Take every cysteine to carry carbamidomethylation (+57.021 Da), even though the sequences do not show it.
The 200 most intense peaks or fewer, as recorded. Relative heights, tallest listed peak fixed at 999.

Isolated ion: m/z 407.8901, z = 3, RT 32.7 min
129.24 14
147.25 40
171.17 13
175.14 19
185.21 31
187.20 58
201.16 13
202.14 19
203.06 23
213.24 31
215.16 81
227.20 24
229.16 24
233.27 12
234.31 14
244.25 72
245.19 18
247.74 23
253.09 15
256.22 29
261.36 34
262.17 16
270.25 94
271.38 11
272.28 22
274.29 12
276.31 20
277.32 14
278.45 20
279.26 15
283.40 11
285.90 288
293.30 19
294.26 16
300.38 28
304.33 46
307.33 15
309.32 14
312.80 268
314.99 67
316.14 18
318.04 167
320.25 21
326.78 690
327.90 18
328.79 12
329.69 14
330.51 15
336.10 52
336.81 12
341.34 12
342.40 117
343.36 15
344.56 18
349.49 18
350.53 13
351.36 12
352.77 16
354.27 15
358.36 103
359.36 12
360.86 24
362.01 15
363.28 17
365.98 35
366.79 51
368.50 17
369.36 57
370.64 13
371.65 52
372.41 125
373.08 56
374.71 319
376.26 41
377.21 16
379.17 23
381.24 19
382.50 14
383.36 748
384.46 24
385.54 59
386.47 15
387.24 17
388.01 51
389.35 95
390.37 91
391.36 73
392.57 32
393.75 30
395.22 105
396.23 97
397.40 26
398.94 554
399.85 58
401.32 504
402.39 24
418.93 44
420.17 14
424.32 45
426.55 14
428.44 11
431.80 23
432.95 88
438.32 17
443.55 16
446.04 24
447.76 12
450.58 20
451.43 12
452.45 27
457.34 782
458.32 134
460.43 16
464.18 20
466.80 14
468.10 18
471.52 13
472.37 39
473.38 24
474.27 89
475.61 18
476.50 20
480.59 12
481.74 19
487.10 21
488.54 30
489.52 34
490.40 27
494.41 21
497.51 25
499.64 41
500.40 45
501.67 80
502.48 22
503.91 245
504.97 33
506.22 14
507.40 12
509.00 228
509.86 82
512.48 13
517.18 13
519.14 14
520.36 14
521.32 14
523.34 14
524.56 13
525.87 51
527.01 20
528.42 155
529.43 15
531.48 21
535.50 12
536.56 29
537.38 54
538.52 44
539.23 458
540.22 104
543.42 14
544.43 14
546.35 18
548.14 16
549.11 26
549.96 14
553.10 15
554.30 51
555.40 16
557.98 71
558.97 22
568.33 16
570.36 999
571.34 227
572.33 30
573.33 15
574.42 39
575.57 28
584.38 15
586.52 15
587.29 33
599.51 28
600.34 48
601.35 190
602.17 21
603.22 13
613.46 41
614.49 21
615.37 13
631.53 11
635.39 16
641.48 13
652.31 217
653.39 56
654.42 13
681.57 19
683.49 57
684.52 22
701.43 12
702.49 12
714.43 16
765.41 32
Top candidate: THDNALLVNPK
Match confidence: 0.98
Formula: C53H88N16O17
Calculated monoisotopic mass: 1220.6513 Da
Intensity explained: 42%
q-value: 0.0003
Matched peaks:
| m/z | ion |
|---|---|
| 244.25 | y(2) |
| 358.36 | y(3) |
| 457.34 | y(4) |
| 570.36 | y(5) |
| 285.90 | y(5)²⁺ |
| 683.49 | y(6) |
| 342.40 | y(6)²⁺ |
| 539.23 | b(5) |
| 270.25 | b(5)²⁺ |
| 652.31 | b(6) |
| 326.78 | b(6)²⁺ |
| 765.41 | b(7) |
| 383.36 | b(7)²⁺ |
| 432.95 | b(8)²⁺ |
| 359.36 | y(3) iso1 |
| 458.32 | y(4) iso1 |
| 540.22 | b(5) iso1 |
| 571.34 | y(5) iso1 |
| 653.39 | b(6) iso1 |
| 684.52 | y(6) iso1 |

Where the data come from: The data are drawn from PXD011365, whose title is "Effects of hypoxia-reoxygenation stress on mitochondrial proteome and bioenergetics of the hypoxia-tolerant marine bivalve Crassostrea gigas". The sample analysed here came from Magallana gigas. The sample: material: gill mitochondria; extract: phosphoprotein-enriched mitochondrial proteins. The peptides result from digestion with trypsin. Fragmented by CID. Low-resolution MS/MS; allow 0.5 m/z on fragment masses.